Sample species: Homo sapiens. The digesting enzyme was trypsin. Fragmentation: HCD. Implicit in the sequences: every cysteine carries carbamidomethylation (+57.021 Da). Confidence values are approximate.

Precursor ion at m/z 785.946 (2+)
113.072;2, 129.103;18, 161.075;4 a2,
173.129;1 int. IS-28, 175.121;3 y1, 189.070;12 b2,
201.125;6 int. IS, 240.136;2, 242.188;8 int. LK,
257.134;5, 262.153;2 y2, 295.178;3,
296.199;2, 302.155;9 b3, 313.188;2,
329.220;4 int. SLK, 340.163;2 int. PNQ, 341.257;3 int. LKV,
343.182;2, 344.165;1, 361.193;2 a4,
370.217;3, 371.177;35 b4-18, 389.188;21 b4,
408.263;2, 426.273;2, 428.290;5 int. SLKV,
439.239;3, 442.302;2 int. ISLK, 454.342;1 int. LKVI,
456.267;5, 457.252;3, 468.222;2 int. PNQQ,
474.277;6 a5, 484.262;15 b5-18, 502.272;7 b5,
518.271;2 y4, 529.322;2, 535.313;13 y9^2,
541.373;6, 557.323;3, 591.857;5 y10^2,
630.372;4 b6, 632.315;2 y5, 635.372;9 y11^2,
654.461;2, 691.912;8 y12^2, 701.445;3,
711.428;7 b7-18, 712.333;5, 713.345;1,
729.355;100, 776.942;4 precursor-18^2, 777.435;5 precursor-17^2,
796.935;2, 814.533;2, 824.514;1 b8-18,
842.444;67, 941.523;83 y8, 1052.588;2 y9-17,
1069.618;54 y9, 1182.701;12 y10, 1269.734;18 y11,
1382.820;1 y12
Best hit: GMISLKVIPNQQSR (almost certain, 99%)
Molecular formula: C67H119N21O20S | Share of listed intensity explained: 61% | Neutral mass: 1569.877 Da | Residues whose order the peaks leave open: G1-M2, V7-P9